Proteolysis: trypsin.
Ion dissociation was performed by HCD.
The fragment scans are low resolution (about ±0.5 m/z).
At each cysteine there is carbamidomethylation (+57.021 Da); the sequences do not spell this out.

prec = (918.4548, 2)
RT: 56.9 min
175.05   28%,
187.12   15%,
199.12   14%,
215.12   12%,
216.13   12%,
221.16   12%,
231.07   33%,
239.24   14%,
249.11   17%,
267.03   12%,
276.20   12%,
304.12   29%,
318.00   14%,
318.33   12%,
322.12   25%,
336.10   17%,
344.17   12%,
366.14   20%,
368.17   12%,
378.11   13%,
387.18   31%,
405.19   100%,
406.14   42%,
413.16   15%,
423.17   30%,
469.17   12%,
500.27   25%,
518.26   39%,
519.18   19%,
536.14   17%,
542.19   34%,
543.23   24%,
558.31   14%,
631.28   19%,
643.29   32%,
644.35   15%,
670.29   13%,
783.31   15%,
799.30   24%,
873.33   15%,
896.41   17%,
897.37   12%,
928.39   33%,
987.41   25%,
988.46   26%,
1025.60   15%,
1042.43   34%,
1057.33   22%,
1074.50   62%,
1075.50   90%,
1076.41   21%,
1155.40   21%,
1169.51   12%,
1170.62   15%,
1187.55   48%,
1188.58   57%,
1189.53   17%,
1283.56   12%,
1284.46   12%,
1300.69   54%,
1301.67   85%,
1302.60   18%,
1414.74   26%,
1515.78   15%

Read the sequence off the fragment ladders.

The precursor ion at m/z 918.4548 carries charge 2+, so its neutral mass is 1834.895 Da.

Starting from water plus a proton (19.018), the y series reads from the C-terminus:
y2 276.20: +257.18 = a gap (could be A + W, or C(+57.02) + P, or E + K/Q, or R + T, in either order)
y3 405.19: +128.99 = E
y4 542.19: +137.00 = H
y5 643.29: +101.10 = T
y7 873.33: +230.04 = a gap (could be D + D, or E + T, or M + V, in either order)
y8 987.41: +114.08 = N
y9 1074.50: +87.09 = S
y10 1187.55: +113.05 = L/I
y11 1300.69: +113.14 = L/I
From the final y ion to the whole peptide (MH+): 535.21 = a gap (residues unknown)

We read the b series from the N-terminus, starting from a proton (1.007):
b2 175.05: +174.04 = a gap consistent with S + S
b3 322.12: +147.07 = F
b4 423.17: +101.05 = T
b5 536.14: +112.97 = L/I

The steps fix {174.04}FTLLLSN{230.04}THE{257.18}, where a mass stands for residues that they leave open. L = Leu or Ile.

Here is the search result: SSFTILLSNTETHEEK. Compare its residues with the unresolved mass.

174.04 = SS (calculated 174.064)
230.04 = TE (calculated 230.090)
257.18 = EK (calculated 257.138)
Calculated mass 1834.895 Da; observed 1834.895 Da.

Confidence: 99%
Identified fragments:
  175.05 b2
  276.20 y2
  304.12 b3-H2O
  322.12 b3
  387.18 y3-H2O
  405.19 y3
  423.17 b4
  518.26 b5-H2O
  536.14 b5
  542.19 y4
  631.28 b6-H2O
  643.29 y5
  644.35 y5 13C
  873.33 y7
  987.41 y8
  1074.50 y9
  1169.51 y10-H2O
  1187.55 y10
  1283.56 y11-NH3
  1284.46 y11-NH3 13C
  1300.69 y11
  1414.74 b13-NH3